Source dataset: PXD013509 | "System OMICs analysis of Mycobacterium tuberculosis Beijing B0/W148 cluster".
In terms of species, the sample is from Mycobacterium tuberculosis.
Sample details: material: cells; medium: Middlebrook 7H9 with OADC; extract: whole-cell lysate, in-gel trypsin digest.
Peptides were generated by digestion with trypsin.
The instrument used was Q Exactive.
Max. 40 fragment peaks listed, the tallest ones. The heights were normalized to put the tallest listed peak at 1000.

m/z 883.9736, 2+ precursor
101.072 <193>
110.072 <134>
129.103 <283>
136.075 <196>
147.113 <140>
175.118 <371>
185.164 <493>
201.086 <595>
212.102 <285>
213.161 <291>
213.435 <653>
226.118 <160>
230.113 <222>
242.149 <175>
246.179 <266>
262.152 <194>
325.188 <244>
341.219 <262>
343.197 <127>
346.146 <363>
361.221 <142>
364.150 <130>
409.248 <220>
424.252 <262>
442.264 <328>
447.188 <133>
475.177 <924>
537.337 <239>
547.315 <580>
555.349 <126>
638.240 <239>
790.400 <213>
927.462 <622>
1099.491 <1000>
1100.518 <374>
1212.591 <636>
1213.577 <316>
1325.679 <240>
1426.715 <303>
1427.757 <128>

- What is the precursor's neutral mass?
  Neutral mass = 2 × (m/z − 1.00728) = 1765.933 Da.

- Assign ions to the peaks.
  y1	175.12
y2	262.15
y3	361.22
y5	547.32
y7	790.40
y8	927.46
y10	1099.49
y11	1212.59
y12	1325.68
y13	1426.72
b2	213.16
b3	341.22
b4	442.26
b5	555.35
b4-H2O	424.25
b5-H2O	537.34
a2	185.16
int(QT-H2O)	212.10
int(QT)	230.11
int(IQ)	242.15
int(IQT-H2O)	325.19
int(IQT)	343.20
immonium Q	101.07
immonium H	110.07

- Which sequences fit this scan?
  VIQTLLGDHQDSVVSR [0.99]

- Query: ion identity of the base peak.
  At m/z 1099.491 the ion is y10, which denotes the last 10 residues (GDHQDSVVSR), charge 1+.

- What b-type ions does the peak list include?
  b2, b3, b4 and b5.